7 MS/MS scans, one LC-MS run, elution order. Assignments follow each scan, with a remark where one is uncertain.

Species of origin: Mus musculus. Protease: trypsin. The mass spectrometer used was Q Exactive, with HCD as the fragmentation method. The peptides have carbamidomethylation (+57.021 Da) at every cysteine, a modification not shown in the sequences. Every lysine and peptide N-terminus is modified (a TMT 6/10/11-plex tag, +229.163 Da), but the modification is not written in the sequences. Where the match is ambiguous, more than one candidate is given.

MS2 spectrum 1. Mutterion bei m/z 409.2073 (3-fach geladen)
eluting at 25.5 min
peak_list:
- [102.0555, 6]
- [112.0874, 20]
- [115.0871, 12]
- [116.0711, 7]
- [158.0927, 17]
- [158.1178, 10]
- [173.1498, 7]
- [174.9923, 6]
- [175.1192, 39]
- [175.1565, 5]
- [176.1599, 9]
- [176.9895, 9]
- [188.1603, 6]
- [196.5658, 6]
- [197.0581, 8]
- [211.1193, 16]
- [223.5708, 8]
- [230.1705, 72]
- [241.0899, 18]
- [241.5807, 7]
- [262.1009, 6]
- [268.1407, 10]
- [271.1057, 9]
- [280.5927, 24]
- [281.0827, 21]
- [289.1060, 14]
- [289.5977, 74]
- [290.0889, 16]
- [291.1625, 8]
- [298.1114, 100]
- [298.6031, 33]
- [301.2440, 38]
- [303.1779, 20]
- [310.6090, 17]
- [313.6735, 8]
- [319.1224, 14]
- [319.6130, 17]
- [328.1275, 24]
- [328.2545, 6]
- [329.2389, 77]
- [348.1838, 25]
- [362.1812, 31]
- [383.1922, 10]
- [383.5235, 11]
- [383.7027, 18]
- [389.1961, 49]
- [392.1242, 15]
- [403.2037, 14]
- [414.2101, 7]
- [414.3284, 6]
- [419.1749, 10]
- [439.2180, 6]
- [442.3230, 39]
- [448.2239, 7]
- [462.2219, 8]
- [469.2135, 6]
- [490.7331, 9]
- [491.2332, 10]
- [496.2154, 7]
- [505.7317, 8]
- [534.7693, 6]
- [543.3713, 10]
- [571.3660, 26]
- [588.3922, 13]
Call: VLENAEGAR with a calcium ion in place of two protons (+37.947 Da); the site is not settled [90%]
Precursor neutral mass: 1224.600 Da
Peak labels:
102.0555: immonium E
112.0874: immonium R-NH3
158.0927: y1-NH3
175.1192: y1
230.1705: intact tag
262.1009: y5-H2O++
271.1057: y5++
301.2440: a1
303.1779: y3
319.1224: y6-H2O++
319.6130: y6-NH3++
328.1275: y6++
329.2389: b1
403.2037: precursor-H2O+++
414.3284: a2
442.3230: b2
543.3713: a3
571.3660: b3

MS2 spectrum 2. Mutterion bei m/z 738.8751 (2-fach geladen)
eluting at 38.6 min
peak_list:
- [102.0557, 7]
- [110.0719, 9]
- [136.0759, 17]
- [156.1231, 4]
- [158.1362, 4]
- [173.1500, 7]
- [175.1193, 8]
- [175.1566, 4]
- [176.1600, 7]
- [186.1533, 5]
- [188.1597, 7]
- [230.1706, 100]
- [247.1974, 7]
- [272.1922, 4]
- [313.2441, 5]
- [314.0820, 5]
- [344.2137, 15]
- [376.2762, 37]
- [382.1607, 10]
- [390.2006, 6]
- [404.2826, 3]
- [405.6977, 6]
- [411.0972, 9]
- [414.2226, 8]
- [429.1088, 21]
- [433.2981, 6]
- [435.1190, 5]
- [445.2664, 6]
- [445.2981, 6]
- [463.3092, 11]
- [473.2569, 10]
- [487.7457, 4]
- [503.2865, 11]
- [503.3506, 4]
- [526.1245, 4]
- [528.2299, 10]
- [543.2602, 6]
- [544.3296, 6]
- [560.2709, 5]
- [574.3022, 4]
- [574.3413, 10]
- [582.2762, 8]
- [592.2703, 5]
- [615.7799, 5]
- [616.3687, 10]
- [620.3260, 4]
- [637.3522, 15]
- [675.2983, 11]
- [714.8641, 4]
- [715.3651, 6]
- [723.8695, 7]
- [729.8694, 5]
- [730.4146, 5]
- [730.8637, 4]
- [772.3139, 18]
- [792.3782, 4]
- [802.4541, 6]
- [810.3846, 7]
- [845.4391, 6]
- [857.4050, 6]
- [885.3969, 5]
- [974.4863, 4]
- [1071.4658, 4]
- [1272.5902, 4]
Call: no peptide assigned
Precursor neutral mass: 1475.736 Da

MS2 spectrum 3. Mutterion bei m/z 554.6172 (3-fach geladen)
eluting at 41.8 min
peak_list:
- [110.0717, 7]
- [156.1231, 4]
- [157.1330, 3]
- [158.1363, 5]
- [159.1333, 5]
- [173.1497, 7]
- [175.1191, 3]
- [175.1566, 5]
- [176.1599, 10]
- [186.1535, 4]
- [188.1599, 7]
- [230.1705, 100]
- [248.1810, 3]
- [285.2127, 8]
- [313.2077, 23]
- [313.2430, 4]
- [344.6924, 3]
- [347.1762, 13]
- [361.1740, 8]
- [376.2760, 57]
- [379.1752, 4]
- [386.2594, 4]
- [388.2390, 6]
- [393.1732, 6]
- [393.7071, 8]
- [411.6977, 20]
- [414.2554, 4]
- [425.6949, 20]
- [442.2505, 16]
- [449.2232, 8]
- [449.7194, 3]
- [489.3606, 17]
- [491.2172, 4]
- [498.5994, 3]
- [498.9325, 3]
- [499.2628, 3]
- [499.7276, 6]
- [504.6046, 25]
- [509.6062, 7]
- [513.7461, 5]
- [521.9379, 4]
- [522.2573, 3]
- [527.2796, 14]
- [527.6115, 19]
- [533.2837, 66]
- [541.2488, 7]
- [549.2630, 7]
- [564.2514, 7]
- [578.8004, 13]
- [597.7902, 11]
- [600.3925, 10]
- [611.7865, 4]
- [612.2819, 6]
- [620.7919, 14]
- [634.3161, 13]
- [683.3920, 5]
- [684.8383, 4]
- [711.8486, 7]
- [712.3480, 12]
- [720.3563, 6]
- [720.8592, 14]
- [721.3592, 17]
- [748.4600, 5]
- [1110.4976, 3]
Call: M(+15.99)ELQEMQLK with a calcium ion in place of two protons (+37.947 Da) (unlocalised) [90%]
Precursor neutral mass: 1660.830 Da
Peak labels:
230.1705: intact tag
376.2760: y1
442.2505: b2-CH4SO
449.2232: y5-H2O++
449.7194: y5-NH3++
489.3606: y2
513.7461: y6-NH3++
522.2573: y6++
533.2837: precursor-CH4SO+++
578.8004: y7++
600.3925: y3-NH3
634.3161: y8-H2O++
683.3920: b4-CH4SO
748.4600: y4

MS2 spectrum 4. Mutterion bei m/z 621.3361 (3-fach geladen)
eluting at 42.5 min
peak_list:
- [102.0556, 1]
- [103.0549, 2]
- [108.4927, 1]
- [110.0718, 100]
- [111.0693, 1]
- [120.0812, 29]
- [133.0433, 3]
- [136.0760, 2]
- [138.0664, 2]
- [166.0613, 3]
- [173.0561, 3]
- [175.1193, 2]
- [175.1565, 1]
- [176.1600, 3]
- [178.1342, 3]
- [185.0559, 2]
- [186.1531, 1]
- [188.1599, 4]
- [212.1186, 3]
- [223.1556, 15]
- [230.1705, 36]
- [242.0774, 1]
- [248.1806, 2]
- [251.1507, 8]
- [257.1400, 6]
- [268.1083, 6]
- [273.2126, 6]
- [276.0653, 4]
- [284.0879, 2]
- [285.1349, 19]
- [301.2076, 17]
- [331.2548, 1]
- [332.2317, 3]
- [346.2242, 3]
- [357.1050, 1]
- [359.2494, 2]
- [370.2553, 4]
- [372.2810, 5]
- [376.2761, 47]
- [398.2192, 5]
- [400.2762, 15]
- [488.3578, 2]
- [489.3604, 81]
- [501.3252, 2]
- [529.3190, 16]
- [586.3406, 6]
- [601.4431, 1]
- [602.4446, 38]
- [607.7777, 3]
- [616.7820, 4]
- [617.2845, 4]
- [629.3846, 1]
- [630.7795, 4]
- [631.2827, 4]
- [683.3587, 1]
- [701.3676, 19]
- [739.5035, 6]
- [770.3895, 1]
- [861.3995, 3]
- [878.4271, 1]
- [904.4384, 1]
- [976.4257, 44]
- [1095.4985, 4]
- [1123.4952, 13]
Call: AVEGDCDFHILK [99%]
Formula: C77[13C]8H134N18[15N]2O24S | Bond coverage: 11 of 11 | Precursor neutral mass: 1860.986 Da
Peak labels:
102.0556: immonium E
110.0718: immonium H
120.0812: immonium F
133.0433: immonium C(cam)
173.0561: int GD
223.1556: int HI-CO
230.1705: intact tag
251.1507: int HI
257.1400: int FH-CO
273.2126: a1
276.0653: int DC
285.1349: int FH
301.2076: b1
359.2494: y1-NH3
370.2553: y4++
372.2810: a2
376.2761: y1
398.2192: int FHI
400.2762: b2
489.3604: y2
501.3252: a3
529.3190: b3
586.3406: b4
602.4446: y3
630.7795: b9++
631.2827: b9++ iso1
683.3587: b5-H2O
701.3676: b5
739.5035: y4
861.3995: b6
976.4257: b7
1095.4985: a8
1123.4952: b8

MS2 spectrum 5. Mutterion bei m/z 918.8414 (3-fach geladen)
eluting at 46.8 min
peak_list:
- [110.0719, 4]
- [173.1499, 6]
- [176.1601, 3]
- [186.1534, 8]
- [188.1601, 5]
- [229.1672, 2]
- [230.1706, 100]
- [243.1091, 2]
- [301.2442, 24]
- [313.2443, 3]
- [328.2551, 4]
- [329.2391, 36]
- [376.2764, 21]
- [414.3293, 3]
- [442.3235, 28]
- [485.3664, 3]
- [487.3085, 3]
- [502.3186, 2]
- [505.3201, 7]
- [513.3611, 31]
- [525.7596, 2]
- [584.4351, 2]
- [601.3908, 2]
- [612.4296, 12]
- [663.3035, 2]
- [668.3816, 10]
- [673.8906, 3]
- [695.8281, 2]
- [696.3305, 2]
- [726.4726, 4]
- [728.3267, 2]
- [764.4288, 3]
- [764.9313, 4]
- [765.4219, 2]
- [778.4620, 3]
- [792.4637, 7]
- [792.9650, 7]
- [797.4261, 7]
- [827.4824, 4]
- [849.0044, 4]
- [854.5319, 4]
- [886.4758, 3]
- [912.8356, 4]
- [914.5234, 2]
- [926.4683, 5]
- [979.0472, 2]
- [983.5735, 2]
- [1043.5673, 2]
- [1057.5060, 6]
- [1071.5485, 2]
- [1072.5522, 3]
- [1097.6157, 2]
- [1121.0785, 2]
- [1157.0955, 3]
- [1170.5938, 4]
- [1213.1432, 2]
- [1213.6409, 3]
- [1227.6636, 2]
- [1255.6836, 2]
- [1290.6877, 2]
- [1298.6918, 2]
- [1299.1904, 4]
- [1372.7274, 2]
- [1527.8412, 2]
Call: VLAVNQENEKLMEEYEK selected as M+1 [99%]
Formula: C113[13C]12H204N25[15N]3O38S | Bond coverage: 16 of 16 | Precursor neutral mass: 2753.502 Da (M+1 peak)
Peak labels:
230.1706: intact tag
243.1091: int NQ
301.2442: a1
329.2391: b1
376.2764: y1
414.3293: a2
442.3235: b2
485.3664: a3
487.3085: y2-H2O
505.3201: y2
513.3611: b3
584.4351: a4
612.4296: b4
668.3816: y3
726.4726: b5
764.4288: y8++
764.9313: y8++ iso1
792.4637: b10++
792.9650: b10++ iso1
797.4261: y4
849.0044: b11++
854.5319: b6
912.8356: precursor-NH3+++
914.5234: b12++
926.4683: y5
979.0472: b13++
983.5735: b7
1043.5673: b14++
1057.5060: y6
1071.5485: y13++
1097.6157: b8
1121.0785: y14++
1170.5938: y7
1213.1432: y16++
1213.6409: y16++ iso1
1527.8412: y8

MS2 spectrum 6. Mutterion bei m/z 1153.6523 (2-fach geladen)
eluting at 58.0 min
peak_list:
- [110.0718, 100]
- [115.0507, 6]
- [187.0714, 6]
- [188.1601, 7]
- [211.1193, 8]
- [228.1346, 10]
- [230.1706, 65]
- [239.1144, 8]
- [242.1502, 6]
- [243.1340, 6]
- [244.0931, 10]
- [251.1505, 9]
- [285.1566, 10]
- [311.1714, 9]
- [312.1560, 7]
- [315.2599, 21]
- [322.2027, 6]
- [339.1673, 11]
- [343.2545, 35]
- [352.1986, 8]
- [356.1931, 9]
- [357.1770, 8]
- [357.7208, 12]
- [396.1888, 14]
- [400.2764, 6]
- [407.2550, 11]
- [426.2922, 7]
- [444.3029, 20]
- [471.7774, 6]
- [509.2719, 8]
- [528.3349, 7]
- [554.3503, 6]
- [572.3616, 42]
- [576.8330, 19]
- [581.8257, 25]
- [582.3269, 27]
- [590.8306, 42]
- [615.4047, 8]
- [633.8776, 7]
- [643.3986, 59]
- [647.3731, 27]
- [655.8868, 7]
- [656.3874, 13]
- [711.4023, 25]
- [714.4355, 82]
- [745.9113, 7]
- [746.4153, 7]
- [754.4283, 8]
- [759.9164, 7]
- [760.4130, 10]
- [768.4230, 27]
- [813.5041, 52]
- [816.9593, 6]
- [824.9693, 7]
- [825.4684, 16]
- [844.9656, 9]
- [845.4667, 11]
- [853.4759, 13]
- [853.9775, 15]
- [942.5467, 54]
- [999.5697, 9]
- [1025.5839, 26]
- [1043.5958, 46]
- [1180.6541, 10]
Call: LTQAAVETHLQNLGLGGELL [99%]
Formula: C99[13C]4H173N26[15N]O32 | Bond coverage: 14 of 19 | Precursor neutral mass: 2305.290 Da
Peak labels:
110.0718: immonium H
115.0507: int GG
187.0714: int GE
211.1193: int TH-CO
228.1346: int NL
230.1706: intact tag
239.1144: int TH
242.1502: int LQ
243.1340: int EL
244.0931: int GGE
251.1505: int HL
285.1566: int NLG
315.2599: a1
343.2545: b1
352.1986: int THL
356.1931: int LQN
357.1770: int LGGE
426.2922: b2-H2O
444.3029: b2
554.3503: b3-H2O
572.3616: b3
615.4047: a4
643.3986: b4
647.3731: b10++
711.4023: b11++
714.4355: b5
759.9164: b12-NH3++
760.4130: b12-NH3++ iso1
768.4230: b12++
813.5041: b6
824.9693: b13++
844.9656: b14-NH3++
845.4667: b14-NH3++ iso1
853.4759: b14++
853.9775: b14++ iso1
942.5467: b7
1025.5839: b8-H2O
1043.5958: b8
1180.6541: b9

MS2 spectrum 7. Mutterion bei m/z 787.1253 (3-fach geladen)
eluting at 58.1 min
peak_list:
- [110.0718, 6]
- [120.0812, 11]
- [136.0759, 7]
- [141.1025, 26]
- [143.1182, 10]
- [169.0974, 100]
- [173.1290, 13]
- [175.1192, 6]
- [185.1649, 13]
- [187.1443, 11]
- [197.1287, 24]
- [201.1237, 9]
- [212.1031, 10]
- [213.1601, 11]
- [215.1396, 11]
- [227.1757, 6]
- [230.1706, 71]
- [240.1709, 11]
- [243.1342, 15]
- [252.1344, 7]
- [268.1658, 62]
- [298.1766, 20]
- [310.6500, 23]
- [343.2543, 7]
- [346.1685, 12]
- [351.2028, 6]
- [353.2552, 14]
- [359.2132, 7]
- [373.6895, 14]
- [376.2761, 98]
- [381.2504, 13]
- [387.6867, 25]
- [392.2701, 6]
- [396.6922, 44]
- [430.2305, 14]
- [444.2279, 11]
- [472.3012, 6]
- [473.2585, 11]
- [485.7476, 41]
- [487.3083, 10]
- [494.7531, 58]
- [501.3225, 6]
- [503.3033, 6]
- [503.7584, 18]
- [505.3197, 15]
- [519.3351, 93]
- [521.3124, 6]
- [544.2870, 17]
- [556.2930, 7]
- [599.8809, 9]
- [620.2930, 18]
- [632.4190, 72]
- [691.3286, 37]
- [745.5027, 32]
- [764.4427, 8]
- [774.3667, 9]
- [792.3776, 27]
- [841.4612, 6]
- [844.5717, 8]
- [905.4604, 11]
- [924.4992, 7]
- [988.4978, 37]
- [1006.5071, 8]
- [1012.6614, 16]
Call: ENM(+15.99)ATLTVLEPAVIIE(+14.02)K [90%]
Formula: C100[13C]8H185N21[15N]2O32S | Bond coverage: 13 of 16 | Precursor neutral mass: 2358.354 Da
Peak labels:
230.1706: intact tag
268.1658: int PAV
359.2132: b1
376.2761: y1
381.2504: int PAVI
473.2585: b2
501.3225: y2-H2O
519.3351: y2
556.2930: b3-CH4SO
620.2930: b3
632.4190: y3
691.3286: b4
745.5027: y4
774.3667: b5-H2O
792.3776: b5
841.4612: b6-CH4SO
844.5717: y5
905.4604: b6
988.4978: b7-H2O
1006.5071: b7
1012.6614: y7